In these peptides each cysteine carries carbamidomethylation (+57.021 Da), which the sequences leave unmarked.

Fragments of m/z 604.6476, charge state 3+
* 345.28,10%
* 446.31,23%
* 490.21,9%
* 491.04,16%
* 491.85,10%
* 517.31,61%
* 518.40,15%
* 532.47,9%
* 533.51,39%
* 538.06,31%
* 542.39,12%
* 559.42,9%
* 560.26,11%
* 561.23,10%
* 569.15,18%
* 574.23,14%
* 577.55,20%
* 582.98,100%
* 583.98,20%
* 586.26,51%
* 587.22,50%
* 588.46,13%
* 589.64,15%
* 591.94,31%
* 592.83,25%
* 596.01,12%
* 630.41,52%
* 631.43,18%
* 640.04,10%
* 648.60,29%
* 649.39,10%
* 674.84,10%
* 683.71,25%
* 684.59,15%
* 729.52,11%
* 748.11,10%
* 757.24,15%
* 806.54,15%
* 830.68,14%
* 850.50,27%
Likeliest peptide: ISVM(ox)GGEQAATVLATVAR + a sodium ion in place of a proton (+21.982 Da) (site open)
Match probability: 90%
Species: Mus musculus
Annotation: y3 (345.28), y4 (446.31), y5 (517.31), y5 M+1 (518.40), b11-H2O(2+) (533.51), b12-H2O(2+) (582.98), b12(2+) (591.94), y6 (630.41), y6 M+1 (631.43), b13(2+) (648.60), y14(2+) or b14(2+) (683.71), y7 (729.52), y15(2+) (757.24), y16(2+) (806.54), y8 (830.68)

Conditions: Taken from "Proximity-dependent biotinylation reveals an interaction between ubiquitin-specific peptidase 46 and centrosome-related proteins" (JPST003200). The specimen is from Mus musculus. Sample details: strain: Neuro2a; material: cells; treatment: biotin; extract: streptavidin pull-down, SDS-PAGE gel slice, in-gel trypsin digest; method: nanoLC C18, LTQ-Orbitrap Velos Pro, data-dependent CID. The peptides come from proteins digested with trypsin. Fragment m/z values are accurate only to about 0.5.